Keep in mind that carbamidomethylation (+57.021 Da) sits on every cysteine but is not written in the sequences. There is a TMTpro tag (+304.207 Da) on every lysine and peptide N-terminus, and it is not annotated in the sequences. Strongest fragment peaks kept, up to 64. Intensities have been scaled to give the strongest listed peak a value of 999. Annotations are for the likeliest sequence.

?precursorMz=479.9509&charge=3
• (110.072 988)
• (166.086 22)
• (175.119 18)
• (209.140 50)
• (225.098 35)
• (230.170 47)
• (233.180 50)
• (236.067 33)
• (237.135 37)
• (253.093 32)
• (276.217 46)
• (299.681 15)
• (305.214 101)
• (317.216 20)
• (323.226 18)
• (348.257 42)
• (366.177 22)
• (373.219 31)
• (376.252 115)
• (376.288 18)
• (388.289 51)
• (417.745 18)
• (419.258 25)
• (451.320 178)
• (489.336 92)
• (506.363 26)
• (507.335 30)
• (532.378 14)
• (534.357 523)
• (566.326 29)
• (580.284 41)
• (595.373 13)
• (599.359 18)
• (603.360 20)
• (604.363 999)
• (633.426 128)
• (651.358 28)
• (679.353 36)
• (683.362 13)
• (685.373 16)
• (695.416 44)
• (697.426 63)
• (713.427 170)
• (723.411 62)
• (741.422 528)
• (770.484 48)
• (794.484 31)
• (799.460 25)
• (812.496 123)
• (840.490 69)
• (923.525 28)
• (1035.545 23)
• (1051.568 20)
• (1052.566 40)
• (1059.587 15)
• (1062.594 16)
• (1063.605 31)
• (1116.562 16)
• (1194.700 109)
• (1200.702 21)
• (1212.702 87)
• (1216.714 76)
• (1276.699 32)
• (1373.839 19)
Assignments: y1 +K 451.320, y2²⁺ +M(ox) 299.681, y3 +V 697.426, y4²⁺ +H 417.745, y6 +LD 1062.594, b1 +A 376.252, b2 +L 489.336, b3 +D 604.363, b4 +H 741.422, b5 +V 840.490, y2-CH4SO 534.357, y3-CH4SO 633.426, y4-CH4SO 770.484, b4-H2O 723.411, b6-CH4SO 923.525, a1 348.257, a4 713.427, a5 812.496, int. HV-CO 209.140, int. DH-CO 225.098, int. HV 237.135, int. DH 253.093, int. LDH 366.177, H immonium 110.072, cleaved tag 305.214
Top candidate: ALDHVM(ox)K
P(correct): 99%
Modifications: oxidation on M6
Molecular formula: C51[13C]14H110N12[15N]4O17S
Organism: Python bivittatus

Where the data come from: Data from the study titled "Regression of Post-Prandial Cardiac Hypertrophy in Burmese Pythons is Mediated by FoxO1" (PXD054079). The sample is from Python bivittatus. The sample: material: heart ventricle tissue; mixed: pooled feeding timepoints (TMT multiplex). Digestion of the proteins employed trypsin. Instrument used: Q Exactive HF-X. The software merged each recognised isotope cluster into one peak at charge 1.